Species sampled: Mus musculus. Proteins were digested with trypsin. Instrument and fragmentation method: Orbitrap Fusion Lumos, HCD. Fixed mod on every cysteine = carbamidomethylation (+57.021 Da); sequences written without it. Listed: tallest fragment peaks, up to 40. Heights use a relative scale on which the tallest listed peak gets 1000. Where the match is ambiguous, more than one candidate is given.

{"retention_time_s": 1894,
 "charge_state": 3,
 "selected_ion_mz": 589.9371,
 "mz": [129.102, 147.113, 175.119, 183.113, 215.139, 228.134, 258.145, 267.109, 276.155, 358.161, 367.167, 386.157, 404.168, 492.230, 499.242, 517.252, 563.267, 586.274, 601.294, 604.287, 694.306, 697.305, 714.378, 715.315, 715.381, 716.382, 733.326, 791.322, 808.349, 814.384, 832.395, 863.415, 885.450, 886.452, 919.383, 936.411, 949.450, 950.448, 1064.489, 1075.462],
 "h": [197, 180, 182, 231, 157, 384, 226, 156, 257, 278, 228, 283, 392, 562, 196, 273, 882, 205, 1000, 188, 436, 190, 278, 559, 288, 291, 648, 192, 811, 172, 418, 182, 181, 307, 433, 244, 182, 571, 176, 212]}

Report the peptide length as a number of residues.
Its length is 15 residues.

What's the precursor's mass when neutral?
1766.789 Da, i.e. (m/z − 1.00728) × 3.

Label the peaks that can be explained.
y1 +K (147.113) | y2 +E (276.155) | y4 +SE (492.230) | y5 +A (563.267) | y6 +M (694.306) | y7 +N (808.349) | y8 +Q (936.411) | b2 +EH (267.109) | b3 +H (404.168) | b4 +L (517.252) | b5 +S (604.287) | b6 +E (733.326) | b6(2+) (367.167) | b7 +V (832.395) | y1-H2O (129.102) | y2-H2O (258.145) | y7-NH3 (791.322) | y8-NH3 (919.383) | b3-H2O (386.157) | b4-H2O (499.242) | b5-H2O (586.274) | b6-H2O (715.315) | b6-H2O(2+) (358.161) | b7-H2O (814.384) | int(VQ) (228.134)

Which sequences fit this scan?
EHHLSEVQNMASEEK
P(correct): 0.99

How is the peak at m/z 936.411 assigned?
That's y8 at m/z 936.411, in other words the last 8 residues (QNMASEEK), charge 1+.

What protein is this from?
Isocitrate dehydrogenase [NAD] subunit, mitochondrial (Idh3b, Q91VA7), residues 81 to 95.